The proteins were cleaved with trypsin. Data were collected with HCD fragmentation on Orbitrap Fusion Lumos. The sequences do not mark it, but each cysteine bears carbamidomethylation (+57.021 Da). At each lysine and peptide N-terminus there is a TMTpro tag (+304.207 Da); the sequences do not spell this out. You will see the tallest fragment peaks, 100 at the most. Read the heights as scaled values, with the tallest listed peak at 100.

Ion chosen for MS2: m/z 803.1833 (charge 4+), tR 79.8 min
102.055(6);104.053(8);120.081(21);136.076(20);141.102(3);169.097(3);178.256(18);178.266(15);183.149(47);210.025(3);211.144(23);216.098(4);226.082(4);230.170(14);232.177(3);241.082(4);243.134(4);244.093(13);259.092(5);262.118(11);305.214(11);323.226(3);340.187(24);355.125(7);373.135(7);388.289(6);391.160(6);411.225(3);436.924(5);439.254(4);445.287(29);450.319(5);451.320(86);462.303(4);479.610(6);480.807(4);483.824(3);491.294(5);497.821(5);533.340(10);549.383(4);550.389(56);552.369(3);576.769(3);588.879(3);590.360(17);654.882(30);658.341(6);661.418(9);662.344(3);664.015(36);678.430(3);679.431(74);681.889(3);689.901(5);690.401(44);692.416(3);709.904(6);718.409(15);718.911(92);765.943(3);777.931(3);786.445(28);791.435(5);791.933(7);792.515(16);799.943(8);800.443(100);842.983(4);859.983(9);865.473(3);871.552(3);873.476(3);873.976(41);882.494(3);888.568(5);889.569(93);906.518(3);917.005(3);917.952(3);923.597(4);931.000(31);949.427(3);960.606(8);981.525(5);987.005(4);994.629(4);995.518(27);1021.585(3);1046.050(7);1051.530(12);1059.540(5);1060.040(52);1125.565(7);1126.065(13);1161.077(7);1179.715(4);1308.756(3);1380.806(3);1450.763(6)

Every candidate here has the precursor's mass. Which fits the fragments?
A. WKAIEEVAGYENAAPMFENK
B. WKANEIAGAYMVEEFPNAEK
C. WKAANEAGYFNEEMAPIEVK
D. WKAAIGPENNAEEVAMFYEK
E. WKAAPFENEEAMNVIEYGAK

Option C. Matched ions (b and y): 6 for A, 8 for B, 27 for C, 7 for D and 7 for E.

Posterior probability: 99%
Peak annotations: y1 451.32, y2 550.39, y3 679.43, y4 792.52, y5 889.57, y5++ 445.29, y6 960.61, y6++ 480.81, b1 491.29, b2 923.60, b2++ 462.30, b3 994.63, b3++ 497.82, b4++ 533.34, b5 1179.72, b5++ 590.36, b6 1308.76, b6++ 654.88, b7++ 690.40, b8++ 718.91, b9++ 800.44, b10++ 873.98, b11++ 931.00, b12++ 995.52, b13++ 1060.04, b14++ 1125.57, b15++ 1161.08, y3-H2O 661.42, y5-H2O 871.55, b7-NH3++ 681.89, b8-H2O++ 709.90, b9-H2O++ 791.44, b9-NH3++ 791.93, b12-NH3++ 987.01, b13-NH3++ 1051.53, int AP-CO 141.10, int AP 169.10, int PI-CO 183.15, int PI 211.14, int NE-CO 216.10, int NE-H2O 226.08, int EE-H2O 241.08, int IE 243.13, int NE 244.09, int EE 259.09, int FN 262.12, int PIE 340.19, int NEE-H2O 355.13, int NEE 373.14, int FNE 391.16, int APIE 411.23, int PIEV 439.25, Imm-E 102.06, Imm-M 104.05, Imm-F 120.08, Imm-Y 136.08, cleaved tag 305.21, b14++ isotope 1126.07